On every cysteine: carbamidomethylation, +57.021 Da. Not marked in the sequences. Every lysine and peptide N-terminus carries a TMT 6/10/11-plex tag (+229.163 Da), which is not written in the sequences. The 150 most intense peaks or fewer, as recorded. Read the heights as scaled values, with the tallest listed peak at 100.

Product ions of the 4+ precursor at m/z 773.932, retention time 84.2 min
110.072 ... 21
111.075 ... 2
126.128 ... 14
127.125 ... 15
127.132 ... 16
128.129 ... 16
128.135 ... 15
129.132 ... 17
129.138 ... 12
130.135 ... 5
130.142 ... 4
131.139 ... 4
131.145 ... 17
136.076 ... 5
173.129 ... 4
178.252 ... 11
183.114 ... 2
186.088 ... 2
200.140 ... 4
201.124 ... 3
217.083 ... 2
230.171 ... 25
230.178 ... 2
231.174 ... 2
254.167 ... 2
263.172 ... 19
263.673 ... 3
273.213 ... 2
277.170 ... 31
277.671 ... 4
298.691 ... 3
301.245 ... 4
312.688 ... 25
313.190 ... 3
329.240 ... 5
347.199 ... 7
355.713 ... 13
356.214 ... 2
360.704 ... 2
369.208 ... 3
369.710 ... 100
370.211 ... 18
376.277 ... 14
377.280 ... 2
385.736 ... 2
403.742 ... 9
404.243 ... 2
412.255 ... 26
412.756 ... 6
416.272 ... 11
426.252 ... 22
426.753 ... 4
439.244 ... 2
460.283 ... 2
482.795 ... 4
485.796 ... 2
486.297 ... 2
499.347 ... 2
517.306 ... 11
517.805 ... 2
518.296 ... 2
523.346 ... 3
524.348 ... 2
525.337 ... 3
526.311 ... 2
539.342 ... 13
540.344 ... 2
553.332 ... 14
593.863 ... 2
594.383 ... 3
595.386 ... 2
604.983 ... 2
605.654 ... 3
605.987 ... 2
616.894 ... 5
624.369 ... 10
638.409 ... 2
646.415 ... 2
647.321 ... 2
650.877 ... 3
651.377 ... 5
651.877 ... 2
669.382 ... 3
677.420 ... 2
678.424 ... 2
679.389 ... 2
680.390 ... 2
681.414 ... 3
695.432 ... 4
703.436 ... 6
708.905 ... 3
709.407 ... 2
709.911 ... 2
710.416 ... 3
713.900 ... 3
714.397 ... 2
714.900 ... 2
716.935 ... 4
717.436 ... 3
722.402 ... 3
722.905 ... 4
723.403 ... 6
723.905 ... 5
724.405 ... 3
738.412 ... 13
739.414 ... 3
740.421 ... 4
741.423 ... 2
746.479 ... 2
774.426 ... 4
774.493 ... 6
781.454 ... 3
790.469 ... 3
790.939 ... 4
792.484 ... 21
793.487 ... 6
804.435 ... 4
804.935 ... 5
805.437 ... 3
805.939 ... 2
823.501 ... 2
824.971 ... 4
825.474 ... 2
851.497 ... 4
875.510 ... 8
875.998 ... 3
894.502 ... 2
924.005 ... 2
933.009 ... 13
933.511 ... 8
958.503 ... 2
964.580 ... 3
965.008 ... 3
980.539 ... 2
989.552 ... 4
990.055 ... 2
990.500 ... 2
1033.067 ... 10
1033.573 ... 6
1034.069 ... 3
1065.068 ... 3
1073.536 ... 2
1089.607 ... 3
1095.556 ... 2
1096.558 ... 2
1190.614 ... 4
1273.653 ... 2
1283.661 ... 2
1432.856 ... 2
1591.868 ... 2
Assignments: 376.277 is y1 +K; 539.342 is y2 +Y; 638.409 is y3 +V; 695.432 is y4 +G; 792.484 is y5 +P; 965.008 is y13²⁺; 1065.068 is y15²⁺ +SI; 329.240 is b1 +V; 416.272 is b2 +S; 553.332 is b3 +H; 277.170 is b3²⁺; 624.369 is b4 +A; 312.688 is b4²⁺; 738.412 is b5 +N; 369.710 is b5²⁺; 851.497 is b6 +I; 426.252 is b6²⁺; 964.580 is b7 +L; 482.795 is b7²⁺; 526.311 is b8²⁺ +S; 677.420 is y4-H2O; 1432.856 is y9-CH4SO; 740.421 is y9-NH3²⁺; 804.935 is y10-NH3²⁺; 933.009 is y13-CH4SO²⁺; 1033.067 is y15-CH4SO²⁺; 360.704 is b5-H2O²⁺; 517.306 is b8-H2O²⁺; 301.245 is a1; 525.337 is a3; 710.416 is a5; 823.501 is a6; 173.129 is int. LS-CO; 183.114 is int. LS-H2O; 186.088 is int. AN; 201.124 is int. LS; 217.083 is int. DT; 412.255 is int. ANIL; 110.072 is imm. H; 136.076 is imm. Y; 230.171 is cleaved tag; 126.128 is reporter; 127.125 is reporter; 127.132 is reporter; 128.129 is reporter; 128.135 is reporter; 129.132 is reporter; 129.138 is reporter; 130.135 is reporter; 130.142 is reporter; 131.139 is reporter; 131.145 is reporter; 111.075 is imm. H 13C; 231.174 is cleaved tag 13C; 277.671 is b3²⁺ 13C; 313.190 is b4²⁺ 13C; 370.211 is b5²⁺ 13C; 377.280 is y1 13C; 426.753 is b6²⁺ 13C; 517.805 is b8-H2O²⁺ 13C; 540.344 is y2 13C; 739.414 is b5 13C; 793.487 is y5 13C; 805.437 is y10-NH3²⁺ 13C; 805.939 is y10-NH3²⁺ 13C2; 933.511 is y13-CH4SO²⁺ 13C; 1033.573 is y15-CH4SO²⁺ 13C; 1034.069 is y15-CH4SO²⁺ 13C2
Top candidate: VSHANILSIDTSEAEKM(ox)PGVYK (99%)
Mods: oxidation on M17
Chemical formula: C128[13C]12H229N30[15N]3O42S
Monoisotopic mass: 3091.6832 Da
Share of listed intensity explained: 70%
Bonds covered: 14 of 21
Order not shown by the fragments: D10-M17

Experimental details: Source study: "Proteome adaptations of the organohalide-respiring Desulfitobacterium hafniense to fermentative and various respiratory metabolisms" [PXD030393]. Species: Desulfitobacterium hafniense DCB-2. Recorded for this sample: strain: DCB-2; material: cells; extract: OFF-Gel peptide fraction; fraction: 05. Digest: trypsin. Which instrument and fragmentation? Orbitrap Fusion Lumos and HCD.